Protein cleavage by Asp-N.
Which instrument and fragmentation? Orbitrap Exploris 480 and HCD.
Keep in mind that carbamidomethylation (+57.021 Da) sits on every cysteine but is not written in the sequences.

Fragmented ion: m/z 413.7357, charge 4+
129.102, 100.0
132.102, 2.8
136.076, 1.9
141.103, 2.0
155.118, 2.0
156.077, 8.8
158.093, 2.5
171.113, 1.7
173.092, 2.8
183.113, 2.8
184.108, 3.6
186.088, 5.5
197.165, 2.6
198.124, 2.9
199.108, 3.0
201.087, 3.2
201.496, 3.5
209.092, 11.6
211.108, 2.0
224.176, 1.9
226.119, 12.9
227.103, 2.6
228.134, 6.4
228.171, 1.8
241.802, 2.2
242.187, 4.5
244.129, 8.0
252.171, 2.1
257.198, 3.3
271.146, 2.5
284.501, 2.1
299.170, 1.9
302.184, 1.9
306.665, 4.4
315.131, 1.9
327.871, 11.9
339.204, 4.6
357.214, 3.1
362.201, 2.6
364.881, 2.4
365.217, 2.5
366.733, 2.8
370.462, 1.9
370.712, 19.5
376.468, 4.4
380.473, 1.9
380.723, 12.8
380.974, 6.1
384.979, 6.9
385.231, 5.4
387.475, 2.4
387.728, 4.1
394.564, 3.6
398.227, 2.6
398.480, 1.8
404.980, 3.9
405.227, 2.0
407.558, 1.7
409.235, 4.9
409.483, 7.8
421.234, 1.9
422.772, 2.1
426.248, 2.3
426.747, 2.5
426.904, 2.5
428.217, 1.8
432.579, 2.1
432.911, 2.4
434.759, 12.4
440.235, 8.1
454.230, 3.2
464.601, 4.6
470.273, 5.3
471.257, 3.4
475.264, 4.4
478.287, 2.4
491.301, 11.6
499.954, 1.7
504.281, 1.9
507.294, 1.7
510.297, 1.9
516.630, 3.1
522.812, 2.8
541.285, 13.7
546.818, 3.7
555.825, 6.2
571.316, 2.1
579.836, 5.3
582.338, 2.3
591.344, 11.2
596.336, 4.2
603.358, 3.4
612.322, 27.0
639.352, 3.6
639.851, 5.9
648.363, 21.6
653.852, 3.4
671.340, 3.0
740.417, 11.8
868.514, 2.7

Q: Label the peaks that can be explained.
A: 156.077 -> y1 +H | 440.235 -> y4 +GRA | 541.285 -> y5 +T | 271.146 -> y5++ | 612.322 -> y6 +A | 306.665 -> y6++ | 740.417 -> y7 +K | 370.712 -> y7++ | 868.514 -> y8 +K | 434.759 -> y8++ | 491.301 -> y9++ +L | 327.871 -> y9+++ | 555.825 -> y10++ +E | 591.344 -> y11++ +A | 394.564 -> y11+++ | 648.363 -> y12++ +N | 432.579 -> y12+++ | 470.273 -> y13+++ +L | 384.979 -> y14++++ +K | 244.129 -> b2 +DK | 357.214 -> b3 +L | 471.257 -> b4 +N | 671.340 -> b6 +AE | 362.201 -> y7-NH3++ | 426.248 -> y8-NH3++ | 546.818 -> y10-H2O++ | 582.338 -> y11-H2O++ | 639.851 -> y12-NH3++ | 226.119 -> b2-H2O | 227.103 -> b2-NH3 | 339.204 -> b3-H2O | 454.230 -> b4-NH3 | 409.235 -> p-H2O++++ | 409.483 -> p-NH3++++ | 158.093 -> int. NA-CO | 173.092 -> int. AT | 186.088 -> int. NA | 201.087 -> int. AE | 228.134 -> int. LN | 242.187 -> int. KL | 257.198 -> int. KK | 299.170 -> int. LNA | 315.131 -> int. NAE | 428.217 -> int. LNAE | 385.231 -> y14++++ 13C | 426.747 -> y8-NH3++ 13C | 432.911 -> y12+++ 13C

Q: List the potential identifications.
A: DKLNAELKKATGRAH
Probability: 0.99
Close rivals: none found